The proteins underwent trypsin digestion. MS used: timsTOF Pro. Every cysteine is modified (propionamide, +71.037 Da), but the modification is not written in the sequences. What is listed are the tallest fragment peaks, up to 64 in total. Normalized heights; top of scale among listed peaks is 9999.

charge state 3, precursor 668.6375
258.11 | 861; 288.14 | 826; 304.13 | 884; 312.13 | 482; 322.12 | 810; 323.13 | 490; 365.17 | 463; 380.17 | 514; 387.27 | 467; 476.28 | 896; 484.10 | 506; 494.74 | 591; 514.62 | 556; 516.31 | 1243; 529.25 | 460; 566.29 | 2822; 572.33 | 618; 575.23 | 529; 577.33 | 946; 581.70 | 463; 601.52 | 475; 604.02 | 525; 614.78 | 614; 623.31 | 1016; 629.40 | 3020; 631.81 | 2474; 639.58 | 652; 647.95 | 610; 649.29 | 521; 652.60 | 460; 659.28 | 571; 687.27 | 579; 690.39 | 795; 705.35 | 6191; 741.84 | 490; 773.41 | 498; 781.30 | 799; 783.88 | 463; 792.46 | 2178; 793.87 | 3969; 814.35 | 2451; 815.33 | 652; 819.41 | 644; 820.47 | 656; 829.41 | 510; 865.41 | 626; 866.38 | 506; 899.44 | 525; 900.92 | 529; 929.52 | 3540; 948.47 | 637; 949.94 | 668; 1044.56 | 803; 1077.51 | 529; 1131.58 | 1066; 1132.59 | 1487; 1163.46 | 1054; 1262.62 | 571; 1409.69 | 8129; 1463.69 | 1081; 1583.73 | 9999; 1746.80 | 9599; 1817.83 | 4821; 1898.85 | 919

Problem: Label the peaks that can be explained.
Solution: 1583.73 y12, 1746.80 y13, 1409.69 y11, 705.35 y11^2, 1817.83 y14, 929.52 y7, 629.40 y5, 566.29 y9^2, 631.81 y10^2, 792.46 y6, 1132.59 y9 iso1, 516.31 y4, 1131.58 y9, 258.11 b3, 322.12 int. CF, 1044.56 y8, 1262.62 y10, 900.92 y14-NH3^2, 387.27 y3

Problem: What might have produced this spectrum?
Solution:
#1 DAAYCFMSDHYLEVLR (0.99)

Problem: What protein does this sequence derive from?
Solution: Kelch repeat and BTB domain-containing protein 11 (KBTBD11, O94819), residues 253 to 268.

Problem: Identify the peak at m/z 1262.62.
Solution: The annotation at m/z 1262.62 is y10, which stands for the last 10 residues (MSDHYLEVLR), charge 1+.